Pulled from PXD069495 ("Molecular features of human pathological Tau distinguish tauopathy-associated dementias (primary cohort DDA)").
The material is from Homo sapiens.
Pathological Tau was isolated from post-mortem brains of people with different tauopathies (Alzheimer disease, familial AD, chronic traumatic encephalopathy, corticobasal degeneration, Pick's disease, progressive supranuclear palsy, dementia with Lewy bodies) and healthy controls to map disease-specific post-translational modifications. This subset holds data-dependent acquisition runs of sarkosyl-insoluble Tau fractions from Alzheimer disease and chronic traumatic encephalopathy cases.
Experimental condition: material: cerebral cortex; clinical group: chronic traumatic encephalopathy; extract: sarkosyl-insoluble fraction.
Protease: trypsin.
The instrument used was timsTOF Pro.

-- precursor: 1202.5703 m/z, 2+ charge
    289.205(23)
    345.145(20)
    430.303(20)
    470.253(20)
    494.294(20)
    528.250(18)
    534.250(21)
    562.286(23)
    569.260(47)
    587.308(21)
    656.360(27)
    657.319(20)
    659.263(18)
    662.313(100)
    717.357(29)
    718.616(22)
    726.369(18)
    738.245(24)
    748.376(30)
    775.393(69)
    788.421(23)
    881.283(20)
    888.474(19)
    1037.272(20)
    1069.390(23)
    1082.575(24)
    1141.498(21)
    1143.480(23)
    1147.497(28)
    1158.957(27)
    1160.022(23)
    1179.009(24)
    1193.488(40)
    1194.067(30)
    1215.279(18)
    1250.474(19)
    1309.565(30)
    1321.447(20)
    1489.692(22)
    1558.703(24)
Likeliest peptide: DAASLESQLQDTQELLQEETR 0.90
Theoretical neutral mass: 2403.1401 Da | Share of listed intensity explained: 33% | Bonds covered: 6 of 20 | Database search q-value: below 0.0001 | From protein: Myosin-10 (MYH10, P35580) | Position in protein: 1309-1329 | Protein's organism: Homo sapiens | Stretches of unproven order: D1-S4, L5-L9, Q10-E14, E18-R21
Peak assignments:
    289.205(23) "?"
    345.145(20) "b4+"
    430.303(20) "?"
    470.253(20) "?"
    494.294(20) "?"
    528.250(18) "?"
    534.250(21) "y4+"
    562.286(23) "?"
    569.260(47) "b6-H2O+"
    587.308(21) "?"
    656.360(27) "?"
    657.319(20) "?"
    659.263(18) "?"
    662.313(100) "y5+"
    717.357(29) "?"
    718.616(22) "?"
    726.369(18) "?"
    738.245(24) "?"
    748.376(30) "?"
    775.393(69) "y6+"
    788.421(23) "?"
    881.283(20) "?"
    888.474(19) "y7+"
    1037.272(20) "?"
    1069.390(23) "?"
    1082.575(24) "?"
    1141.498(21) "b11-NH3+"
    1143.480(23) "?"
    1147.497(28) "?"
    1158.957(27) "?"
    1160.022(23) "?"
    1179.009(24) "?"
    1193.488(40) "?"
    1194.067(30) "parent-NH3++"
    1215.279(18) "?"
    1250.474(19) "?"
    1309.565(30) "?"
    1321.447(20) "?"
    1489.692(22) "y12+"
    1558.703(24) "?"